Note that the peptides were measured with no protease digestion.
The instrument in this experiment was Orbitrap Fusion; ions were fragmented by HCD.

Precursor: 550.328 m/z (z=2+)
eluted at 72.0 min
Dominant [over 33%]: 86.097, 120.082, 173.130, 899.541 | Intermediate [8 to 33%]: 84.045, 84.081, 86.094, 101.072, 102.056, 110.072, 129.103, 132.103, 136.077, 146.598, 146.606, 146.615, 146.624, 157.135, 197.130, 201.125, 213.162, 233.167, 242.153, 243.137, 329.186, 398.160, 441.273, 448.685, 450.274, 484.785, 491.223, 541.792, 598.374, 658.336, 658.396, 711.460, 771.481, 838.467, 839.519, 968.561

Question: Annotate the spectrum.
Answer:
ion	m/z
y(1) +L	132.103
y(5)	658.396
y(6) +L	771.481
y(7) +Q	899.541
y(7)(2+)	450.274
b(2) +SL	201.125
b(3) +Q	329.186
b(5) +LR	598.374
b(6) +I	711.460
b(7) +Q	839.519
b(8) +E	968.561
b(8)(2+)	484.785
y(2)-18	243.137
y(7)-18(2+)	441.273
a(2)	173.130
int LQ	242.153
Imm-E-18	84.045
Imm-L/I	86.097
Imm-Q	101.072
Imm-E	102.056

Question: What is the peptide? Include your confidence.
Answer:
1. SLQLRIQEL - very high